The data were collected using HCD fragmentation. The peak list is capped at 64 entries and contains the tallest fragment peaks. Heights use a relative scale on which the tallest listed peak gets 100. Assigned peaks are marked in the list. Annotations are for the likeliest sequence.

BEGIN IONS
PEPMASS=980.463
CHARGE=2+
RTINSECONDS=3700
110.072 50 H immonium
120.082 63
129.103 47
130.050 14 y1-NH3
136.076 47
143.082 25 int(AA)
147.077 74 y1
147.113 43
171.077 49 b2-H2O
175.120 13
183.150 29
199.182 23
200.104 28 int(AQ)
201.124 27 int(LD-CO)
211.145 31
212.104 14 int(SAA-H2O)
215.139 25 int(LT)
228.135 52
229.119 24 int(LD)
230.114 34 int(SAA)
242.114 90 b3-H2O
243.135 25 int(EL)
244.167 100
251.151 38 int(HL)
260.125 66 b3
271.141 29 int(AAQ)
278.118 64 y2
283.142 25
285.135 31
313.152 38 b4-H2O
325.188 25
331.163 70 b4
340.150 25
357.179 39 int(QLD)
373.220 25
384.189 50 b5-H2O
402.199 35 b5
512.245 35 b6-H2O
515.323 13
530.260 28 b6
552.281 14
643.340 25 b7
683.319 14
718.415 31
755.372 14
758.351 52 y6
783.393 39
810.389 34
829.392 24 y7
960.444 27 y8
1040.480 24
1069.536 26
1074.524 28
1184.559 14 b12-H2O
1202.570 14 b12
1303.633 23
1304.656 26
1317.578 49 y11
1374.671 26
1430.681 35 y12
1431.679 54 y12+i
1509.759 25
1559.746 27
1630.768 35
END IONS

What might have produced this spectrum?
TSAAAQLDELMAHLTEMQ
Confidence: 99%
Competing matches: none

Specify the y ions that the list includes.
y1, y2, y6, y7, y8, y11 and y12.

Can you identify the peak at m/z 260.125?
The ion b3 gives the peak at m/z 260.125; it corresponds to the first 3 residues (TSA), charge 1+.